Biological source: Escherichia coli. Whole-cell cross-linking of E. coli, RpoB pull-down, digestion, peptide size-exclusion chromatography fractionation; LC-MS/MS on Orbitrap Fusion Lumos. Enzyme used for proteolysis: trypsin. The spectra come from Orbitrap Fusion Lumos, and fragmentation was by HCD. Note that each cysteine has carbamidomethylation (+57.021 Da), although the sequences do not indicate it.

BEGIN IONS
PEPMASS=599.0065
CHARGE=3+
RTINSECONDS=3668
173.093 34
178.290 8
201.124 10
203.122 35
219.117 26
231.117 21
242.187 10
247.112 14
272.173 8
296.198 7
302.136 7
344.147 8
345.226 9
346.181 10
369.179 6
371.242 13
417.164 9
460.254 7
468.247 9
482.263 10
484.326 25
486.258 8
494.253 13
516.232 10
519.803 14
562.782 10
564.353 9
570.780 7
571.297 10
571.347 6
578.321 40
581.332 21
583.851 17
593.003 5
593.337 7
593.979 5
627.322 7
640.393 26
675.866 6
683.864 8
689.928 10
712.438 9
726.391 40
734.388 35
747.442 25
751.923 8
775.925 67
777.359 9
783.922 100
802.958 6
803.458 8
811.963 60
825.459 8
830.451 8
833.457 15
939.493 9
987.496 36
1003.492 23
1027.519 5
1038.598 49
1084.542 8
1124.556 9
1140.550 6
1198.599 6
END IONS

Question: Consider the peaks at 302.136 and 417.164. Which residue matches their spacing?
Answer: For a gap of 115.028, the match is aspartate (D), with residue mass 115.027.

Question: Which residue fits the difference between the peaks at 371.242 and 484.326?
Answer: With a residue mass of 113.084, leucine or isoleucine (L/I) matches the gap of 113.084.

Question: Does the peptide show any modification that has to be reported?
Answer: No.

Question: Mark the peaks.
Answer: 272.173 y(2) +PR, 371.242 y(3) +V, 484.326 y(4) +L, 712.438 y(6) +DI, 1038.598 y(10), 519.803 y(10)++, 583.851 y(11)++ +K, 640.393 y(12)++ +L, 689.928 y(13)++ +V, 747.442 y(14)++ +D, 811.963 y(15)++ +E, 173.093 b(2) +TA, 302.136 b(3) +E, 417.164 b(4) +D, 516.232 b(5) +V, 1198.599 b(12), 802.958 y(15)-H2O++, 593.003 precursor-H2O+++, 344.147 int. EDV, 593.337 precursor-H2O+++ isotope, 803.458 y(15)-H2O++ isotope

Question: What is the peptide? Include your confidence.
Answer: TAEDVLKPGTADILVPR (confidence 99%)

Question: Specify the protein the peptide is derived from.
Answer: DNA-directed RNA polymerase subunit beta' (rpoC, P0A8T8), residues 844 to 860.